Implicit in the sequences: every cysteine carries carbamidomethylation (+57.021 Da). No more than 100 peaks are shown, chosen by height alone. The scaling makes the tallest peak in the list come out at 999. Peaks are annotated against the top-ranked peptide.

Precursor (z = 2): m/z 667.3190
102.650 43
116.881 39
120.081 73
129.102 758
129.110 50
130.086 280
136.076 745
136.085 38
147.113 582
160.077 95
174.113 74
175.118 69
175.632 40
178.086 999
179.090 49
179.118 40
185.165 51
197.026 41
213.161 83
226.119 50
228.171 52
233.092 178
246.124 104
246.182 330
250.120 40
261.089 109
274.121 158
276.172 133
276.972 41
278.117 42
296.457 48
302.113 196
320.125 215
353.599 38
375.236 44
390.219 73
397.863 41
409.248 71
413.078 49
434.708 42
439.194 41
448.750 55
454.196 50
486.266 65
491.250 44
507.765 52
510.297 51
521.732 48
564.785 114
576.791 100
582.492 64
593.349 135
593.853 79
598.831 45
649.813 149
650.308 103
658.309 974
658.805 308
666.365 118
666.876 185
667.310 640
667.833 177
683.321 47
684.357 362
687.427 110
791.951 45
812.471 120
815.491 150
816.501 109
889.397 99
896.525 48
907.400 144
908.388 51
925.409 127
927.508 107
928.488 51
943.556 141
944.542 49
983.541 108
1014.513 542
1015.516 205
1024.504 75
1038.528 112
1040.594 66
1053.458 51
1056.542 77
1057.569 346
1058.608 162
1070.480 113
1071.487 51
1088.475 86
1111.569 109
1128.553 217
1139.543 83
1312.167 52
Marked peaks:
129.102: y1-H2O
130.086: y1-NH3
136.076: Imm-Y
147.113: y1
178.086: a1
179.090: a1 iso1
228.171: y2-H2O
246.182: y2
302.113: b2-H2O
320.125: b2
409.248: y3
454.196: b8-H2O^2
507.765: y9^2
510.297: y4
564.785: y10^2
658.309: precursor-H2O^2
684.357: y6
907.400: b8-H2O
925.409: b8
1014.513: y9
1015.516: y9 iso1
1088.475: b9
1128.553: y10
Assignment: (+42.01)-YNSDKSSTYVK (prob. 99%)
Chemical formula: C58H88N14O22
Precursor mass error: +2.8 ppm
Matched intensity: 51%
Cleavages seen: 7 of 10
Protein match: Cathepsin D (CTSD, P07339)
Protein positions: 123-133
Taxon: Homo sapiens
Observed mass: 1332.623 Da
Residues whose order the peaks leave open: S3-K5

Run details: Taxon: Homo sapiens. The protease used was trypsin. The method of fragmentation was HCD.